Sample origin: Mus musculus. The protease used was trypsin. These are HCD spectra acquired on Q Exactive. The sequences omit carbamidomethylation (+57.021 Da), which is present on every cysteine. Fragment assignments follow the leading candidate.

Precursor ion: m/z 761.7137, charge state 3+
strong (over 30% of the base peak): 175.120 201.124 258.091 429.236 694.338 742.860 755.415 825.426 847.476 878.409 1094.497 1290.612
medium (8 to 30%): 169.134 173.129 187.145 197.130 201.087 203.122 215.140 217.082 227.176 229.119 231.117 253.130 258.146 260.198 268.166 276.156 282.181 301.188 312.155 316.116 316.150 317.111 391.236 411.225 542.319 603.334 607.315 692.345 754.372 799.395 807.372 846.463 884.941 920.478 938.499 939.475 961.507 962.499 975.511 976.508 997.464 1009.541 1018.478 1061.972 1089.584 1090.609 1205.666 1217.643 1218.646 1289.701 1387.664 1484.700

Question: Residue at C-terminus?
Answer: Lysine [K].

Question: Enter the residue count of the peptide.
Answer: 21 residues long.

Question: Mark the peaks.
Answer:
173.129  a2
201.124  b2
258.146  y2-H2O
276.156  y2
282.181  b3-H2O
316.116  int. EAD
316.150  int. SVE
391.236  int. PPPV
411.225  b4-H2O
429.236  b4
542.319  b5
692.345  y6
694.338  y13^2
742.860  y14^2
799.395  b7
807.372  y7
878.409  y8
975.511  b9-H2O
1094.497  y10
1290.612  y12
1387.664  y13
1484.700  y14

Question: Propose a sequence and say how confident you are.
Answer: LSVEIPCPPPVSEADLSTDEK
ID confidence: near certain, 99%

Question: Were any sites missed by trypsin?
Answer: Zero.

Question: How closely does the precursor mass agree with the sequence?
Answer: +9.0 ppm, based on a calculated m/z of 761.7069.

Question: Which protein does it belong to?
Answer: Microtubule-associated protein 2 (Map2, P20357), residues 1175 to 1195.